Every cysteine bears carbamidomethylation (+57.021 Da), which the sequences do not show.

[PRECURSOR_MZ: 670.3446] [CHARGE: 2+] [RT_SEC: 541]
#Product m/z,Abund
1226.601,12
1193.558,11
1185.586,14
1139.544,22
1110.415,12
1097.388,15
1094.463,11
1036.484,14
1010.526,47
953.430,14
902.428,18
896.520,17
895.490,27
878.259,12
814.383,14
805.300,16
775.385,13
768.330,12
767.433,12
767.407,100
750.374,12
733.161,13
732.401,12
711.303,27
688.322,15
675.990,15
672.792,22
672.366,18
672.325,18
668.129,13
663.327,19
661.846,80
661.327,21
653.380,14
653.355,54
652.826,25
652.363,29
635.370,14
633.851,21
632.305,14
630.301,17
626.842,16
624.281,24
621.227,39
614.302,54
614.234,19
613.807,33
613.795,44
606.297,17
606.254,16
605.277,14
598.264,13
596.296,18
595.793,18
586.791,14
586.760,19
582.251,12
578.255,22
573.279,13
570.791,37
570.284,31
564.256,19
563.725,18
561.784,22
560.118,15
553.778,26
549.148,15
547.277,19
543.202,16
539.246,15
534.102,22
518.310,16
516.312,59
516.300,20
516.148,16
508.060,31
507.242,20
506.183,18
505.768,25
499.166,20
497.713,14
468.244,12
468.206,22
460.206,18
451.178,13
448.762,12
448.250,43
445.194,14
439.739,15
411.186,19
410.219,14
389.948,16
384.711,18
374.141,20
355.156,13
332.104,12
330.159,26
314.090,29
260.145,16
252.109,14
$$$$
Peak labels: y(4) 516.312, y(5) +H 653.380, y(6) +N 767.407, y(7) +K 895.490, y(7)(2+) 448.250, y(8) +D 1010.526, y(8)(2+) 505.768, y(9)(2+) +E 570.284, y(10) +S 1226.601, y(10)(2+) 613.807, b(3) +LSE 330.159, b(4) +D 445.194, b(5) +K 573.279, b(8) +NHE 953.430, y(5)-H2O 635.370, y(6)-NH3 750.374, y(7)-NH3(2+) 439.739, y(9)-NH3(2+) 561.784, b(8)-H2O(2+) 468.206, precursor-NH3(2+) 661.846, int SED 332.104
Ranking:
  LSEDKNHEVLR | confident
Modifications: none
Chemical formula: C56H94N18O20
Precursor mass error: -10.8 ppm
Explained intensity: 30%
Bonds covered: 8 of 10
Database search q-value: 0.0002
Peptide ends: one end was not made by the enzyme
Order not fixed by the main ion series: V9-R11

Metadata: The sample: organism: Macaca fascicularis; material: sperm. Protease used: trypsin. Measurements were performed with timsTOF Pro as the instrument.